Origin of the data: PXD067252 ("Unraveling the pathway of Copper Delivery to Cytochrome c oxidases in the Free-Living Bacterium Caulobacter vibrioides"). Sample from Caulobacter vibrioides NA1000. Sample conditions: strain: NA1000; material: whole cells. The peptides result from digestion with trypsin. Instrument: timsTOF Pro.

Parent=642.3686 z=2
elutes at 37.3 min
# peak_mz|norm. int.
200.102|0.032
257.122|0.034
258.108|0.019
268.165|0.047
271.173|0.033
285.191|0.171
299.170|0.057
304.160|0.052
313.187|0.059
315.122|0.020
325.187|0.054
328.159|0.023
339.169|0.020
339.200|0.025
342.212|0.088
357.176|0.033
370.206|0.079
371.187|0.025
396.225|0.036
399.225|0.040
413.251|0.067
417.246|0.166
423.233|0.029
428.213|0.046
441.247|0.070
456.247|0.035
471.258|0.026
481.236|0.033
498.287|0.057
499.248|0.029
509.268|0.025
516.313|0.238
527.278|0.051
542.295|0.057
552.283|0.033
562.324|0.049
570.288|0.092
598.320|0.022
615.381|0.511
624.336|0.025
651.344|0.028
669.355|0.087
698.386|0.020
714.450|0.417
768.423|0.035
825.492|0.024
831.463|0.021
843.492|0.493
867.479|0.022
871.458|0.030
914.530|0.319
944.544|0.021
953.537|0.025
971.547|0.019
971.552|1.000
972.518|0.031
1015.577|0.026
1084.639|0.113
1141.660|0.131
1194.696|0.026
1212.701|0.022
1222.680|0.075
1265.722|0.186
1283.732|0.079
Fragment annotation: 304.160 y(2) +ER | 417.246 y(3) +L | 516.313 y(4) +V | 615.381 y(5) +V | 714.450 y(6) +V | 843.492 y(7) +E | 914.530 y(8) +A | 971.552 y(9) +G | 1084.639 y(10) +L | 1141.660 y(11) +G | 1212.701 y(12) +A | 200.102 b(3) +AAG | 313.187 b(4) +L | 370.206 b(5) +G | 441.247 b(6) +A | 570.288 b(7) +E | 669.355 b(8) +V | 768.423 b(9) +V | 953.537 y(9)-H2O | 562.324 y(11)-H2O^2 | 423.233 b(6)-H2O | 552.283 b(7)-H2O | 651.344 b(8)-H2O | 285.191 a(4) | 342.212 a(5) | 413.251 a(6) | 542.295 a(7) | 1283.732 parent | 258.108 int. GAE | 299.170 int. AGLG | 357.176 int. GAEV | 399.225 int. AEVV
Sequences that fit:
  AAGLGAEVVVLER [99%]
Modifications: none
Elemental formula: C56H98N16O18
Precursor mass error: -1.4 ppm
Cleavages seen: 11 of 12
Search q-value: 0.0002
Taxon: Caulobacter vibrioides
Observed mass: 1282.723 Da
Cleavage: one end was not made by the enzyme
Stretches of unproven order: E12-R13